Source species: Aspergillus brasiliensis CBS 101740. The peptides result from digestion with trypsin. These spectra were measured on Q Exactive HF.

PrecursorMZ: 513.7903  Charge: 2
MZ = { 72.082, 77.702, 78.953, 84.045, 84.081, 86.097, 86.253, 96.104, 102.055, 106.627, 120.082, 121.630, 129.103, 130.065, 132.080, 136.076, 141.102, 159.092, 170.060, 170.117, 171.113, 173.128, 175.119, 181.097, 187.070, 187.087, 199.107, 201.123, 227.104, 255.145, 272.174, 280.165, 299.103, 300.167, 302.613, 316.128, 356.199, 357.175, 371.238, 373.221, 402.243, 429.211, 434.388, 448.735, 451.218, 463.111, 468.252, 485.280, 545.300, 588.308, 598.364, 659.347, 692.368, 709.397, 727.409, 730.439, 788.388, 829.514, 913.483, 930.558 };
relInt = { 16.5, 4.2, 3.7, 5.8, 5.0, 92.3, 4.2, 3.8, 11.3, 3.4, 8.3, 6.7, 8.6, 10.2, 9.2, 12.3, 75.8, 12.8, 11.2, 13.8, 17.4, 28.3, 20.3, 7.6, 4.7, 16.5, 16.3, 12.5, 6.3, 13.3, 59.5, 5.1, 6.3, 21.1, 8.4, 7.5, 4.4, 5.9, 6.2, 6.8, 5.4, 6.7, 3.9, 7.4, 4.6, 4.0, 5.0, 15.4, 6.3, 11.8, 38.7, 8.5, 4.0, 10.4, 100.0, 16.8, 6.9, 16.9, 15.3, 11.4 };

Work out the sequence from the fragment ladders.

Neutral mass 1025.566 Da (precursor m/z 513.7903, 2+).

y series, reading in from the C-terminus, initial value water plus a proton (19.018):
y1 175.119: +156.101 = R
y2 272.174: +97.055 = P
y3 371.238: +99.064 = V
y4 485.280: +114.042 = N
y5 598.364: +113.084 = L/I
y6 727.409: +129.045 = E
y7 913.483: +186.074 = W
Taking the last y ion from MH+ leaves 113.09 = L/I

For the b series, read from the N-terminus and start from a proton (1.007):
b2 300.167: +299.160 = a gap that fits L/I + W (order open)
b3 429.211: +129.044 = E

Peptide matched to the spectrum: LWELNVPR, computed mass 1025.566 Da. Caveat: nothing in these steps tells L from I.

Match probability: 99%
Annotation:
ion	m/z
imm. V	72.082
imm. E-H2O	84.045
imm. L/I	86.097
imm. E	102.055
imm. W	159.092
y1	175.119
y2-NH3	255.145
y2	272.174
b2	300.167
internal WE	316.128
internal ELN	357.175
y3	371.238
b3	429.211
y7-NH3++	448.735
y4-NH3	468.252
y4	485.280
y5	598.364
y6-H2O	709.397
y6	727.409
y7	913.483
Likely also present: SIVSSYIEAGEINR [z=3] - b2 201.123, y3 402.243, y5 588.308, y6 659.347, y7 788.388